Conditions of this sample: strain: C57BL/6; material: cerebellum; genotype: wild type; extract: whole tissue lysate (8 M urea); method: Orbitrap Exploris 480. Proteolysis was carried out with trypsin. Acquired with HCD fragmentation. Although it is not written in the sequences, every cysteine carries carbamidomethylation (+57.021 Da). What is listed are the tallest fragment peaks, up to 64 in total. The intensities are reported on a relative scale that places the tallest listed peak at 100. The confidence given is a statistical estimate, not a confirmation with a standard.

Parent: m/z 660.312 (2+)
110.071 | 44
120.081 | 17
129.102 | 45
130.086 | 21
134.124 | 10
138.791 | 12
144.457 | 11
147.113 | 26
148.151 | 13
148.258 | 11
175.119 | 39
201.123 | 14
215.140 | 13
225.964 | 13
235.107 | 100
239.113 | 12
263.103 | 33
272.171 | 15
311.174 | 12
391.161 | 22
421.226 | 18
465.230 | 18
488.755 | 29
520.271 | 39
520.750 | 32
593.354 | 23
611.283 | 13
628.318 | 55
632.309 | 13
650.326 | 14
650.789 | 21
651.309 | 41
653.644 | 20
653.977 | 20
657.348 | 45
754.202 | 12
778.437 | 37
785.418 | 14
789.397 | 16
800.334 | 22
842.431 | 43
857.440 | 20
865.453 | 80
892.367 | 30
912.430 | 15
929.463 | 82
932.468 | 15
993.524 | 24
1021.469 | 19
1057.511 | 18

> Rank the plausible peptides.
DFQSGQHVM(+15.99)VR
Probability: 99%

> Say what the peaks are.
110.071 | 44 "imm H"
120.081 | 17 "imm F"
129.102 | 45 "unknown"
130.086 | 21 "unknown"
134.124 | 10 "unknown"
138.791 | 12 "unknown"
144.457 | 11 "unknown"
147.113 | 26 "unknown"
148.151 | 13 "unknown"
148.258 | 11 "unknown"
175.119 | 39 "y1"
201.123 | 14 "unknown"
215.140 | 13 "unknown"
225.964 | 13 "unknown"
235.107 | 100 "a2"
239.113 | 12 "unknown"
263.103 | 33 "b2"
272.171 | 15 "unknown"
311.174 | 12 "unknown"
391.161 | 22 "b3"
421.226 | 18 "y3"
465.230 | 18 "y8^2"
488.755 | 29 "unknown"
520.271 | 39 "unknown"
520.750 | 32 "y9-NH3^2"
593.354 | 23 "y5-CH4SO"
611.283 | 13 "unknown"
628.318 | 55 "unknown"
632.309 | 13 "unknown"
650.326 | 14 "unknown"
650.789 | 21 "unknown"
651.309 | 41 "precursor-H2O^2"
653.644 | 20 "unknown"
653.977 | 20 "unknown"
657.348 | 45 "y5"
754.202 | 12 "unknown"
778.437 | 37 "y7-CH4SO"
785.418 | 14 "y6"
789.397 | 16 "unknown"
800.334 | 22 "b7"
842.431 | 43 "y7"
857.440 | 20 "unknown"
865.453 | 80 "unknown"
892.367 | 30 "unknown"
912.430 | 15 "y8-NH3"
929.463 | 82 "y8"
932.468 | 15 "unknown"
993.524 | 24 "y9-CH4SO"
1021.469 | 19 "unknown"
1057.511 | 18 "y9"

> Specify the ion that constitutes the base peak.
Ion a2 is the peak at m/z 235.107: the first 2 residues (DF), charge 1+, minus CO.

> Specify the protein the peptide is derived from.
Vesicle-fusing ATPase (Nsf, P46460, Mus musculus), residues 28 to 38.